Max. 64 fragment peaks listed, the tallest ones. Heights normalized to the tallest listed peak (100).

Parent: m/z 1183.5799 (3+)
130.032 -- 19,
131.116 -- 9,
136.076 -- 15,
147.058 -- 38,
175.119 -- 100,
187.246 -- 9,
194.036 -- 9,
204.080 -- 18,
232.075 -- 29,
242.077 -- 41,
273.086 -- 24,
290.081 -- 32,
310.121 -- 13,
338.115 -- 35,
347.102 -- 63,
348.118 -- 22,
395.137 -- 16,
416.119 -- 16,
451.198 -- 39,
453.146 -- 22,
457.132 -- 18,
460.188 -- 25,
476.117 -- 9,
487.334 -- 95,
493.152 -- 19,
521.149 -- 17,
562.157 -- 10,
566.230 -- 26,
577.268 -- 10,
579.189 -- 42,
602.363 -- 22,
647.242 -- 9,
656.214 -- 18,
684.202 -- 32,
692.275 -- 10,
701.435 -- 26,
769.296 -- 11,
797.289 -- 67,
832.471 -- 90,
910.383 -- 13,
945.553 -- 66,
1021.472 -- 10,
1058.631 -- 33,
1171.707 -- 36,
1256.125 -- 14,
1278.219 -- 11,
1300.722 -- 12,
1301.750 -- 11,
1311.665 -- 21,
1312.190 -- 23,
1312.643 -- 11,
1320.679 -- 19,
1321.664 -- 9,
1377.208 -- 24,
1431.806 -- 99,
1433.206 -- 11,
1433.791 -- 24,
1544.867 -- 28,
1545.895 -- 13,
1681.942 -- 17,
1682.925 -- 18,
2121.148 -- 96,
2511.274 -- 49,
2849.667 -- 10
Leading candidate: GC[+71.0371]DC[+71.0371]YIIQSTSDPVNEHIMELLIMVDALKR - 90%
Source protein: Ribose-phosphate pyrophosphokinase (prs, P14193) | Species: Bacillus subtilis | Neutral mass: 3547.718 Da
Ions assigned: 136.076 [Y immonium] | 175.119 [y1] | 204.080 [a2] | 232.075 [b2] | 290.081 [internal C[+71.0371]D] | 310.121 [internal C[+71.0371]Y-CO] | 338.115 [internal C[+71.0371]Y] | 347.102 [b3] | 451.198 [internal C[+71.0371]YI] | 453.146 [internal DC[+71.0371]Y] | 487.334 [y4] | 493.152 [a4] | 521.149 [b4] | 566.230 [internal DC[+71.0371]YI] | 577.268 [internal PVNEH] | 602.363 [y5] | 656.214 [a5] | 684.202 [b5] | 701.435 [y6] | 769.296 [a6] | 797.289 [b6] | 832.471 [y7] | 910.383 [b7] | 945.553 [y8] | 1058.631 [y9] | 1171.707 [y10] | 1311.665 [y23-NH3^2] | 1431.806 [y12] | 1544.867 [y13] | 1681.942 [y14] | 2121.148 [y18] | 2511.274 [y22]

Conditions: Species of origin: Bacillus subtilis subsp. subtilis str. 168. The digestion used trypsin. Instrument used: Q Exactive.